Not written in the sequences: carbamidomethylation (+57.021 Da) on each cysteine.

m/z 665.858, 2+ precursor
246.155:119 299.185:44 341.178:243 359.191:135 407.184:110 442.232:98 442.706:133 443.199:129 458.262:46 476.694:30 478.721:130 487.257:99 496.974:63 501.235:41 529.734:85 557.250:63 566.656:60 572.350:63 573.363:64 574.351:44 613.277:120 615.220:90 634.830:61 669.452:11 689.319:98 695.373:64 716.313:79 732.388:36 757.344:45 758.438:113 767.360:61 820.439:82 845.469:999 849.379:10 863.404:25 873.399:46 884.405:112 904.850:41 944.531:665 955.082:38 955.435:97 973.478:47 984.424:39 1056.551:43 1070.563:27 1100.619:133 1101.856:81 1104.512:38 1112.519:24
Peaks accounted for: 246.155 = y2 +AR; 572.350 = y5 +NVL; 758.438 = y6 +W; 845.469 = y7 +S; 944.531 = y8 +V; 1100.619 = y10 +GV; 873.399 = b8; 955.435 = b9-NH3
Possible peptides:
1. ETGVVSWNVLAR - 0.99
Chemical formula: C59H95N17O18; Theoretical neutral mass: 1329.7041 Da; Intensity explained: 44%; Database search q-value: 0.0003

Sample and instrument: Sample origin: Nicotiana benthamiana. Sample details: material: leaf; treatment: TurboID-EYFP-p14 (bait); extract: streptavidin enrichment of biotinylated proteins; dose: 200 µM biotin; time: 40 h post-infiltration plus 6 h biotin; method: timsTOF Pro 2, DDA. The protease here was trypsin.